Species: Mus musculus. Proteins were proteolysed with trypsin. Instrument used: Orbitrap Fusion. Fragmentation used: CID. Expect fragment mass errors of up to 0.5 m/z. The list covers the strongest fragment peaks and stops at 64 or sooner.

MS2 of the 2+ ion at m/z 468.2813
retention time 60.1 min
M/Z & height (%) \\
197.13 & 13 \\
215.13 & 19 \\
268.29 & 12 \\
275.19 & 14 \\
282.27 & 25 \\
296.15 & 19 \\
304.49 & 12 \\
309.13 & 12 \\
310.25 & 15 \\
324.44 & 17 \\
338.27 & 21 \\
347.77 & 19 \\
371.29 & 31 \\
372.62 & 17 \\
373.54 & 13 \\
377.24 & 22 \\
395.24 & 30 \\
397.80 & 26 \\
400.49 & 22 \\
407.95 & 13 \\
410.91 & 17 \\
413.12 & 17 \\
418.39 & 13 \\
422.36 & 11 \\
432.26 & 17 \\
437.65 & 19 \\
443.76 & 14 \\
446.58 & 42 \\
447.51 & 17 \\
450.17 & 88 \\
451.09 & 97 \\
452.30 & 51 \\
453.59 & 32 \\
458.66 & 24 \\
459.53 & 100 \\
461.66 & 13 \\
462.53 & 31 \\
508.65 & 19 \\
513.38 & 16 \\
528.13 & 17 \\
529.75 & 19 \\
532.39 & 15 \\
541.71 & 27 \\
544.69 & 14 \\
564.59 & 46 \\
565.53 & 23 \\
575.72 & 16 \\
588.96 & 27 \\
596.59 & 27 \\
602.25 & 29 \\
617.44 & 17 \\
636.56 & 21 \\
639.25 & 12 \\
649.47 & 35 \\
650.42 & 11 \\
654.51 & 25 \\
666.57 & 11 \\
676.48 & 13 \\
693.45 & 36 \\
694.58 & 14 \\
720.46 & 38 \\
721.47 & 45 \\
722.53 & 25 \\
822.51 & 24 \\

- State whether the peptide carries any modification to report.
  Yes. What should be reported: a heavy SILAC label on R8.

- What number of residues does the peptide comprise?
  Length: 8 residues.

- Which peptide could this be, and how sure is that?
    LEQLGIPR(+10.01) (0.99)

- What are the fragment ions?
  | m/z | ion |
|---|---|
| 459.53 | p-H2O++ |
| 693.45 | y6 |
| 371.29 | b3 |
| 395.24 | y3 |
| 654.51 | b6 |
| 282.27 | y2 |
| 822.51 | y7 |
| 377.24 | y3-H2O |
| 215.13 | a2 |
| 694.58 | y6 13C |

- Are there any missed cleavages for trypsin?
  The peptide contains none.

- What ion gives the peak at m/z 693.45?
  Identity of m/z 693.45: y6 - the last 6 residues (QLGIPR), charge 1+.

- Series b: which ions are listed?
  b3 and b6.